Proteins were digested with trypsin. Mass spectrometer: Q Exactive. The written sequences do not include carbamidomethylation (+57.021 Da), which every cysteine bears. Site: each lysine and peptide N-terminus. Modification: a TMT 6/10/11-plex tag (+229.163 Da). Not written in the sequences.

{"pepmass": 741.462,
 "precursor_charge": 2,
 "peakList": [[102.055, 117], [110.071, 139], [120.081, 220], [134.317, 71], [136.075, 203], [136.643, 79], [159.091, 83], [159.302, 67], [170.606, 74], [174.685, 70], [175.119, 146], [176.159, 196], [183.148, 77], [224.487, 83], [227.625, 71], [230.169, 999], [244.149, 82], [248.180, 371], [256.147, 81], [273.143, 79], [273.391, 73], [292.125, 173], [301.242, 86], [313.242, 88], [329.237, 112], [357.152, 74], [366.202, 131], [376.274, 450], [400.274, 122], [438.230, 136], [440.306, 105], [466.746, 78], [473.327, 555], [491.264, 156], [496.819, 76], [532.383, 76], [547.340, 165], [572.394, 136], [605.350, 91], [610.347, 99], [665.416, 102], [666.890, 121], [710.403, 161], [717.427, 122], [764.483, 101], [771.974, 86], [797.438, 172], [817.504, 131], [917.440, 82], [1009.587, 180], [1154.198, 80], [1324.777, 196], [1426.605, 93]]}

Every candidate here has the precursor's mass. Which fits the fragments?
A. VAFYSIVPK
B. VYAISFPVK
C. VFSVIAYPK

Candidate A, VAFYSIVPK. For the b and y ions, the match counts are 9 for A, 3 for B and 4 for C.

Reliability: 99%
Peak identities:
* 376.274 = y1
* 473.327 = y2
* 572.394 = y3
* 329.237 = b1
* 400.274 = b2
* 547.340 = b3
* 710.403 = b4
* 797.438 = b5
* 1009.587 = b7
* 301.242 = a1
* 120.081 = imm(F)
* 136.075 = imm(Y)
* 230.169 = whole tag